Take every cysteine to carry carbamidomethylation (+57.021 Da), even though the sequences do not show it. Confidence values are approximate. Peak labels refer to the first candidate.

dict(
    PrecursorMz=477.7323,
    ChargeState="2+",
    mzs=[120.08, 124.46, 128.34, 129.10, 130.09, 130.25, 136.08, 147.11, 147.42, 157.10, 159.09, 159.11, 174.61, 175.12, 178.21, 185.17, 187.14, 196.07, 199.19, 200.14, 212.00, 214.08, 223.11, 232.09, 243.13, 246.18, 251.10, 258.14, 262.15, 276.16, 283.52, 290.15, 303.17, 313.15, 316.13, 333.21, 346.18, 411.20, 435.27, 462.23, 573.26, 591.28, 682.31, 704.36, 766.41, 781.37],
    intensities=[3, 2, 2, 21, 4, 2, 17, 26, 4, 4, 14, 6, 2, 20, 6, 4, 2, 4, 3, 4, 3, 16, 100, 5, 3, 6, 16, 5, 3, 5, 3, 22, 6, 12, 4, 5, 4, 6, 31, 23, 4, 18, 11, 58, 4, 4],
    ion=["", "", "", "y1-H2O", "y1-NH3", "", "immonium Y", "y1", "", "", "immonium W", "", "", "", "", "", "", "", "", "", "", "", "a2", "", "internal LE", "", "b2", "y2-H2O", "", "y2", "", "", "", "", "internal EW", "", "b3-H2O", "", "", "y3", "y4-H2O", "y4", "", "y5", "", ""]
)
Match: SYLEWEK (confident, 98%)
Mods: none
Precursor error: +0.6 ppm
Explained intensity: 61%
Neutral mass: 953.450 Da

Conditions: The study covers Spodoptera frugiperda and Trichoplusia ni. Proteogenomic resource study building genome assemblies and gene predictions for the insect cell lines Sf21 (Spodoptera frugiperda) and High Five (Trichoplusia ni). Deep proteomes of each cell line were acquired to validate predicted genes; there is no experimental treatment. The sample: strain: High Five; material: cells; extract: tryptic peptides, high pH reversed-phase prefractionated; method: MaxQuant Andromeda peak list, HCD FTMS. Protein digestion was performed with trypsin. Fragment peaks have been charge-reduced to 1+ wherever their charge could be determined.